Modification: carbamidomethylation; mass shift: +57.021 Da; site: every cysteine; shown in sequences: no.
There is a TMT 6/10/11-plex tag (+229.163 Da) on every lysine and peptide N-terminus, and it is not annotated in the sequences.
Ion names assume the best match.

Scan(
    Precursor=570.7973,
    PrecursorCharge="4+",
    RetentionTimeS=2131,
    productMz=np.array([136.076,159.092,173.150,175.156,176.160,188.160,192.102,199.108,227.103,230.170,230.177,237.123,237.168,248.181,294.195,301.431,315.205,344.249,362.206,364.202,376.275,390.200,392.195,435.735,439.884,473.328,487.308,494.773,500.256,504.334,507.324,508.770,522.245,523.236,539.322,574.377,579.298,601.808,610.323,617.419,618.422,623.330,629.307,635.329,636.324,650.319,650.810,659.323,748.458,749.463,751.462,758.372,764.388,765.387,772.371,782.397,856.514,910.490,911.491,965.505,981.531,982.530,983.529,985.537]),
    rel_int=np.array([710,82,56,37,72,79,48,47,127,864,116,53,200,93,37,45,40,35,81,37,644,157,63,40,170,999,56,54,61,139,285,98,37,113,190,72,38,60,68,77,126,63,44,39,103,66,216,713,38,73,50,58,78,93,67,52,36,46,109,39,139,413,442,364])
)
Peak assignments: y1 (376.275), y2 (473.328), y2²⁺ (237.168), y3 (574.377), b3²⁺ (315.205), b6²⁺ (508.770), b7²⁺ (601.808), b8²⁺ (659.323), b8³⁺ (439.884), b10²⁺ (772.371), b5-NH3²⁺ (435.735), b6-NH3²⁺ (500.256), b8-H2O²⁺ (650.319), b8-NH3²⁺ (650.810), int(TP) (199.108), int(PE) (227.103), imm(Y) (136.076), imm(W) (159.092), tag ion (230.170)
Best match: RSREEEWDPEYTPK
Probability correct: 99%
Mods: only the fixed ones
Molecular formula: C95[13C]8H156N24[15N]2O32
Monoisotopic mass: 2279.1588 Da
Precursor error: +0.6 ppm
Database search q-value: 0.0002
Organism: Mus musculus
Residues the ladder does not order: R1-R3, P9-E10

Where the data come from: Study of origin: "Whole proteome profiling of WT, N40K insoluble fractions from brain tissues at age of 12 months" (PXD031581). Organism of origin: Mus musculus. Enzyme used for proteolysis: trypsin. The spectra come from Q Exactive HF, and fragmentation was by HCD.